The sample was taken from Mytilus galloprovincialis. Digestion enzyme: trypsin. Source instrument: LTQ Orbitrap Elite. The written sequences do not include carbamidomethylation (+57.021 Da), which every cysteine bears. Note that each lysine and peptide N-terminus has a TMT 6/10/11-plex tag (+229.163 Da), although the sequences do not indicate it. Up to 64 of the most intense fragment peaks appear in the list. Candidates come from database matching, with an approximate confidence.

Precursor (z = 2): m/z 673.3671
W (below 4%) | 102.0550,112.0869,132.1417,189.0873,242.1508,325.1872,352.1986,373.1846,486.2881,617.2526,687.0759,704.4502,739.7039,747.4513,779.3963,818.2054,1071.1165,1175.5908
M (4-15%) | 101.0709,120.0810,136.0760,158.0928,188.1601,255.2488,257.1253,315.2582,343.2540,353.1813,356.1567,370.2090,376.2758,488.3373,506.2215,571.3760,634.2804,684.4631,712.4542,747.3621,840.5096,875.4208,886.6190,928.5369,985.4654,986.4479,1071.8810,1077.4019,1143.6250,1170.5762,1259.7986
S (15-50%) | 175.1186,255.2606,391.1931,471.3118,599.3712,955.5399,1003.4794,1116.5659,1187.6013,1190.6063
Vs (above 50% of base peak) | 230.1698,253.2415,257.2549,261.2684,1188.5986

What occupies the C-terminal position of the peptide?
Arginine, symbol R.

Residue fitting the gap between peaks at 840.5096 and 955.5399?
Subtraction gives 115.0303, which matches the residue mass of aspartate (D) (115.0269).

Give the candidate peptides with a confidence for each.
IQQIQDSER
Confidence in the match: secure

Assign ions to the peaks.
175.1186 is y1 +R | 391.1931 is y3 +SE | 506.2215 is y4 +D | 634.2804 is y5 +Q | 747.3621 is y6 +I | 875.4208 is y7 +Q | 1003.4794 is y8 +Q | 343.2540 is b1 +I | 471.3118 is b2 +Q | 599.3712 is b3 +Q | 712.4542 is b4 +I | 840.5096 is b5 +Q | 955.5399 is b6 +D | 158.0928 is y1-17 | 373.1846 is y3-18 | 617.2526 is y5-17 | 985.4654 is y8-18 | 986.4479 is y8-17 | 315.2582 is a1 | 571.3760 is a3 | 684.4631 is a4 | 370.2090 is int. QQI | 101.0709 is Imm-Q | 102.0550 is Imm-E | 112.0869 is Imm-R-17 | 230.1698 is whole tag

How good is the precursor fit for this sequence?
The calculated m/z equals 673.3673; accordingly, the error equals -0.3 ppm.